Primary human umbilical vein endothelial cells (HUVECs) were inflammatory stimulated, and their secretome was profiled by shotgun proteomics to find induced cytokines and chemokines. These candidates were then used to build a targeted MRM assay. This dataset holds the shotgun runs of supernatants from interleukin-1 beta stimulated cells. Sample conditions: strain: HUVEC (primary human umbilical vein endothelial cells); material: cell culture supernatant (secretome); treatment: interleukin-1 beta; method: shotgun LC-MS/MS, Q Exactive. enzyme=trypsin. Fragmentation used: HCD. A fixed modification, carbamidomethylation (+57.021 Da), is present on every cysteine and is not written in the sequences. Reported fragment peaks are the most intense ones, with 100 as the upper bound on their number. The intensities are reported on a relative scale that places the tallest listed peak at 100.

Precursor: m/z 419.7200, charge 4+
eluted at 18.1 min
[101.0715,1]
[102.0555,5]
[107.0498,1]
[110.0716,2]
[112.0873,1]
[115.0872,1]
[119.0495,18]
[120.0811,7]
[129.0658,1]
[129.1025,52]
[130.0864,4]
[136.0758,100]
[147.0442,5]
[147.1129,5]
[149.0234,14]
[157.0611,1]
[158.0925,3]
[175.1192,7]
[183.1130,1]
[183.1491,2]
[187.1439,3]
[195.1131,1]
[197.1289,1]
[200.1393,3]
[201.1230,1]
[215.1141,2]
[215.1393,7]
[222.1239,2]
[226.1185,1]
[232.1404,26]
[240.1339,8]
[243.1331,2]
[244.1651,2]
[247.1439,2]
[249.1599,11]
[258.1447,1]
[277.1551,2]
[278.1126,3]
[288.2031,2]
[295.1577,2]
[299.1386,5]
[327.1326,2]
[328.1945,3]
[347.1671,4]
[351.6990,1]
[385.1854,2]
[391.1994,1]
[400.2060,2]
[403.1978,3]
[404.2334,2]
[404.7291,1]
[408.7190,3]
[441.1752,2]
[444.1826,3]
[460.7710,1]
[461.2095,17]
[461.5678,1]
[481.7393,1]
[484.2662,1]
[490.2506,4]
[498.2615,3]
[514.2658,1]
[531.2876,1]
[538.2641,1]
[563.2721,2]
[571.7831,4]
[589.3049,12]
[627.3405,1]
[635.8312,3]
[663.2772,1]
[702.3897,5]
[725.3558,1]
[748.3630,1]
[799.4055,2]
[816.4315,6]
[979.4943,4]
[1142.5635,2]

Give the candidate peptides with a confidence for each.
YLEKYYNLKNDGR, fairly confident

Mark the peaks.
102.0555 -> imm E; 112.0873 -> imm R-NH3; 136.0758 -> imm Y; 158.0925 -> y(1)-NH3; 175.1192 -> y(1); 215.1141 -> y(2)-NH3; 215.1393 -> int(LE-CO); 232.1404 -> y(2); 240.1339 -> int(EK-H2O); 243.1331 -> int(LE); 249.1599 -> a(2); 258.1447 -> int(EK); 277.1551 -> b(2); 278.1126 -> int(YN); 295.1577 -> y(5)^2; 299.1386 -> int(YY-CO); 327.1326 -> int(YY); 347.1671 -> y(3); 351.6990 -> y(6)^2; 391.1994 -> int(YNL); 400.2060 -> y(7)-NH3^2; 408.7190 -> y(7)^2; 441.1752 -> int(YYN); 444.1826 -> y(4)-NH3; 461.2095 -> y(4); 481.7393 -> y(8)-NH3^2; 490.2506 -> y(8)^2; 563.2721 -> y(9)-NH3^2; 571.7831 -> y(9)^2; 589.3049 -> y(5); 635.8312 -> y(10)^2; 702.3897 -> y(6); 799.4055 -> y(7)-NH3; 816.4315 -> y(7); 979.4943 -> y(8); 1142.5635 -> y(9)